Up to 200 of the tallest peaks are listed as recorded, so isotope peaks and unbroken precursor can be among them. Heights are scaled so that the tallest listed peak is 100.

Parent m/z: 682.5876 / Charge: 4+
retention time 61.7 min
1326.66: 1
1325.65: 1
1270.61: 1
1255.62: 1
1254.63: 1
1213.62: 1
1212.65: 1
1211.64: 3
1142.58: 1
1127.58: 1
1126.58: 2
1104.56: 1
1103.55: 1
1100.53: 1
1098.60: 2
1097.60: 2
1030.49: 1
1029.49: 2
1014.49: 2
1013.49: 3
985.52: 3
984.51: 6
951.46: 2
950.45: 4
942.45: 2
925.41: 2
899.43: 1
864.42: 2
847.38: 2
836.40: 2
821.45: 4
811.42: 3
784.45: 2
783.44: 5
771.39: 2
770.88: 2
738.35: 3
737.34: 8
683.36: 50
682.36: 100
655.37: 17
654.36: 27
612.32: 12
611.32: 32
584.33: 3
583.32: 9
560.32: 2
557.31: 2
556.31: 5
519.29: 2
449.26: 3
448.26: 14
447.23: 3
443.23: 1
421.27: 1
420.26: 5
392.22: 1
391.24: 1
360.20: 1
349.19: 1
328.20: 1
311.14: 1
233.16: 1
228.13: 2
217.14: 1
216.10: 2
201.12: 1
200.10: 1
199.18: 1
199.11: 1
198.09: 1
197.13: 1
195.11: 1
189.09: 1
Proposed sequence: KENALVQM(ox)ADASQAQLAMNHLSGQR (almost certain, 99%)
Modifications: oxidation on M8
Theoretical neutral mass: 2726.3228 Da
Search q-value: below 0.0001
Precursor neutral mass: 2726.321 Da
Matched peaks:
328.20  b6^2+
349.19  y6^2+
360.20  y3
392.22  b7^2+
443.23  b4
447.23  y4
556.31  b5
557.31  b5 isotope
560.32  y5
737.34  b14^2+
770.88  y14^2+
771.39  y14^2+ isotope
783.44  b7
784.45  b7 isotope
811.42  y7
899.43  y17^2+
925.41  y8-17
942.45  y8
950.45  b18-17^2+
1013.49  y9
1014.49  y9 isotope
1126.58  y10
1127.58  y10 isotope
1254.63  y11
1325.65  y12
1326.66  y12 isotope

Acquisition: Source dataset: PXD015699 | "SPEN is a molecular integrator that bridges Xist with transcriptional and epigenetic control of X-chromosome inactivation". Sample source (organism): Mus musculus. Experimental condition: material: nuclear extract; extract: GFP-trap immunoprecipitate. The proteins were cleaved with trypsin. Spectra were acquired by HCD fragmentation; the instrument was Q Exactive HF-X.